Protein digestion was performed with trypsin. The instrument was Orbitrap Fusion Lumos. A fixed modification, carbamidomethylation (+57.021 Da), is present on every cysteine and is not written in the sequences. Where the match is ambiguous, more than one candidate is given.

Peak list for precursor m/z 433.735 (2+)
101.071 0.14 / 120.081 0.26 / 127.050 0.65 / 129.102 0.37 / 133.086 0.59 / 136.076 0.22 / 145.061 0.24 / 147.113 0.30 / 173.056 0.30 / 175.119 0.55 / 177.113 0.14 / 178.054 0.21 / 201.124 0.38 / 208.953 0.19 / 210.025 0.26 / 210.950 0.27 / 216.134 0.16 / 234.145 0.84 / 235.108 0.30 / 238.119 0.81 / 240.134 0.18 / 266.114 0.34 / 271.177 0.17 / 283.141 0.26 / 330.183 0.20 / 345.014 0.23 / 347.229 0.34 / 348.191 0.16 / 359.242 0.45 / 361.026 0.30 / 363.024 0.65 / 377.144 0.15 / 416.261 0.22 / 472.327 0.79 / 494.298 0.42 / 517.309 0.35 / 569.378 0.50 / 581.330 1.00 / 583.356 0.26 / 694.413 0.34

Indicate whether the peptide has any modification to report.
No, none.

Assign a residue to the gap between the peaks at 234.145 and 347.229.
Observed 113.084, residue mass 113.084, matched to leucine or isoleucine (L/I).

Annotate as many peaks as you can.
147.11,y1
234.15,y2
347.23,y3
494.30,y4
581.33,y5
694.41,y6
173.06,b2
129.10,y1-H2O
216.13,y2-H2O
145.06,a2
330.18,int. LSF-H2O
348.19,int. LSF
120.08,imm F

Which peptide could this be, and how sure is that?
GDLSFLSK (very strong, 99%)

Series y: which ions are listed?
y1, y2, y3, y4, y5 and y6.

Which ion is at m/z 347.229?
The ion at m/z 347.229 is y3, corresponding to the last 3 residues (LSK), charge 1+.

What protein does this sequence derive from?
Outer dynein arm-docking complex subunit 4 (ODAD4, Q96NG3), residues 143 to 150.

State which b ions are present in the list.
b2.